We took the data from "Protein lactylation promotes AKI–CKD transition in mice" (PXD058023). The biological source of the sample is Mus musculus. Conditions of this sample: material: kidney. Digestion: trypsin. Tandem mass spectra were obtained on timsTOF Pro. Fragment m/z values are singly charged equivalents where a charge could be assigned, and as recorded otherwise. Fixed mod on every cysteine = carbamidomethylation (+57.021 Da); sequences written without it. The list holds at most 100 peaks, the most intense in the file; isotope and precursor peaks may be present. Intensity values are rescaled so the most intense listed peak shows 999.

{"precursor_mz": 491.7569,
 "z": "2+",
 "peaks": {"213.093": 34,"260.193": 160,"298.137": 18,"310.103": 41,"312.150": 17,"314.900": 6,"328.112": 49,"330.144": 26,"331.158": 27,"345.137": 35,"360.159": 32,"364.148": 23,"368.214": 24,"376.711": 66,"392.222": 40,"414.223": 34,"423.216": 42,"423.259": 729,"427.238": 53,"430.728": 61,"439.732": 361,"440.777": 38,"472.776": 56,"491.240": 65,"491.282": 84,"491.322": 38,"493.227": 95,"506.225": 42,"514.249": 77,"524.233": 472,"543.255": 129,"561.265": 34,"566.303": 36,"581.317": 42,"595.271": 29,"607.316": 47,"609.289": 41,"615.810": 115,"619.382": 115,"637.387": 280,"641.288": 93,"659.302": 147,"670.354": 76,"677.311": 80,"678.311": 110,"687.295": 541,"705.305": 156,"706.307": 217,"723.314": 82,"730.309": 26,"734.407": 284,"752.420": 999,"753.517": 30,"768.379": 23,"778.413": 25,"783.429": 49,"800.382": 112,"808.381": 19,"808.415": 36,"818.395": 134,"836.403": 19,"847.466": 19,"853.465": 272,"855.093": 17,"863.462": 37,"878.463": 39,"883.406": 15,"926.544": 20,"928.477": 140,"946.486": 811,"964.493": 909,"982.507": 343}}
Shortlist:
* ETDK(hib)YIK 0.85
* other 0.15
Formula: C44H71N9O16; Calculated mass: 981.5019 Da; Bond coverage: 6 of 6; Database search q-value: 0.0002; Measured neutral mass: 981.499 Da
Peaks accounted for: 260.193 [y(2)], 328.112 [b(3)-H2O], 376.711 [y(5)^2], 423.259 [y(3)], 427.238 [y(6)^2], 491.282 [internal K(hib)YI], 493.227 [internal DK(hib)Y], 619.382 [y(4)-H2O], 637.387 [y(4)], 705.305 [b(5)-H2O], 706.307 [b(5)-NH3], 723.314 [b(5)], 734.407 [y(5)-H2O], 752.420 [y(5)], 818.395 [b(6)-H2O], 836.403 [b(6)], 853.465 [y(6)], 982.507 [prec]